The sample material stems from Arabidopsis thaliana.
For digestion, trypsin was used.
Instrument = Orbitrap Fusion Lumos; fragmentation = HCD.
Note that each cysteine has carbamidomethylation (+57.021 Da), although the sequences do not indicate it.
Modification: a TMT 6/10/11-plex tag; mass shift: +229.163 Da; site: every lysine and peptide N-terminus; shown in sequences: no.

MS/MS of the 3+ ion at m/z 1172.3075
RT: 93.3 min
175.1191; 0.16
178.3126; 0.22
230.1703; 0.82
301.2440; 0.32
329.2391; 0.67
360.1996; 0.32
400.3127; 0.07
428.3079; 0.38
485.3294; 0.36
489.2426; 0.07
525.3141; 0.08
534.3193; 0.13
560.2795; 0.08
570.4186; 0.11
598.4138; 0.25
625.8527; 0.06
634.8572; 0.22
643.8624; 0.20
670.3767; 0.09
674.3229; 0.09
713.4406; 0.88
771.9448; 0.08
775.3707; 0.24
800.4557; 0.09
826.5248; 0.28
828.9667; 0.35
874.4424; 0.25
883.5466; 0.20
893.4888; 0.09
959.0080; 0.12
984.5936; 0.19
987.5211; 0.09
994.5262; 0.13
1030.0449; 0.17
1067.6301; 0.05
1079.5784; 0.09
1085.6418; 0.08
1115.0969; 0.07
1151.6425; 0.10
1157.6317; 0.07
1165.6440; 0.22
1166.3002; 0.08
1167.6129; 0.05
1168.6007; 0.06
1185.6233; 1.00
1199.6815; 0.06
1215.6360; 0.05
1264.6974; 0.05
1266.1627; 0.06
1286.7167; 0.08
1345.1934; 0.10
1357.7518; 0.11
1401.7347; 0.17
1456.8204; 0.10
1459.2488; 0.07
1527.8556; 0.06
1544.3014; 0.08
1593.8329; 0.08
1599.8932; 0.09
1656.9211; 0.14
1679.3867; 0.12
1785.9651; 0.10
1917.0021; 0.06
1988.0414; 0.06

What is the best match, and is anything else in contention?
VVGIDLGTTNSAVAAMEGGKPTIVTNAEGQR
P(correct): 99%

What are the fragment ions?
1185.6233  y11
713.4406  b5
230.1703  intact tag
329.2391  b1
428.3079  b2
485.3294  b3
828.9667  y14²⁺
360.1996  y3
301.2440  a1
826.5248  b6
598.4138  b4
874.4424  y8
775.3707  y7
1165.6440  b20²⁺
883.5466  b7
984.5936  b8
1030.0449  y18²⁺
1401.7347  y26²⁺
175.1191  y1
1656.9211  y14
994.5262  y17²⁺
959.0080  y16²⁺
1357.7518  b12
570.4186  a4
1345.1934  y25²⁺
1785.9651  y15
1456.8204  b13
1079.5784  y19²⁺
674.3229  y6
1599.8932  y13
987.5211  y9
800.4557  y13²⁺
893.4888  y15²⁺
1085.6418  b9
1544.3014  y29²⁺
1286.7167  b11
771.9448  y12²⁺
1166.3002  parent-H2O³⁺
1593.8329  y30²⁺
560.2795  y5
1115.0969  y20²⁺
489.2426  y4
1459.2488  y27²⁺
400.3127  a2
1199.6815  b10
1527.8556  b14
1988.0414  y17
1917.0021  y16
1168.6007  y11-NH3
1266.1627  y23²⁺
1167.6129  y11-H2O
1067.6301  b9-H2O
1215.6360  y22²⁺
1264.6974  b22²⁺

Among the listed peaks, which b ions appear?
b1, b2, b3, b4, b5, b6, b7, b8, b9, b10, b11, b12, b13, b14, b20 and b22.